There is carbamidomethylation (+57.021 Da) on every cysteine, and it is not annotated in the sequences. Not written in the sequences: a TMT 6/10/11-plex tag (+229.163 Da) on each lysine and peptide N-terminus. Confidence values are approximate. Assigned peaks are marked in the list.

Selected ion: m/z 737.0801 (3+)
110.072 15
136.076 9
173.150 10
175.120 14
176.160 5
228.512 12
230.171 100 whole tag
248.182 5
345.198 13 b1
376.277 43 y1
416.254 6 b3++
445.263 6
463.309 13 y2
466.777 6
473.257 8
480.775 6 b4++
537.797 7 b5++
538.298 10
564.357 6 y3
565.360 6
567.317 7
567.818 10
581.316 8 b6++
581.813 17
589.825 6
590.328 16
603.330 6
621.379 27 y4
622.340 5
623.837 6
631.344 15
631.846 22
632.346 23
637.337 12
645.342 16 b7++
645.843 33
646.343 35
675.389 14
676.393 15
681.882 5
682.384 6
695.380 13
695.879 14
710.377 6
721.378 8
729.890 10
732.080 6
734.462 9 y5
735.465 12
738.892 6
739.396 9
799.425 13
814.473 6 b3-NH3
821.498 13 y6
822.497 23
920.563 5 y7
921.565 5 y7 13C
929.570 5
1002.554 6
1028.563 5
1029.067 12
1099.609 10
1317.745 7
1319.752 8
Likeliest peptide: DKEENSQVSLGTSK [high, 99%]
Chemical formula: C85[13C]12H164N21[15N]3O33 | Monoisotopic mass: 2208.2206 Da | Share of listed intensity explained: 35% | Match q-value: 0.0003 | Neutral mass: 2208.218 Da

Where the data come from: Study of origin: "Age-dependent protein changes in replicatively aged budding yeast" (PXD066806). The sample was prepared from Saccharomyces cerevisiae. Sample conditions: strain: BY4743 (diploid); material: isolated nuclei. The enzyme used for digestion was trypsin. The instrument in this experiment was Q Exactive.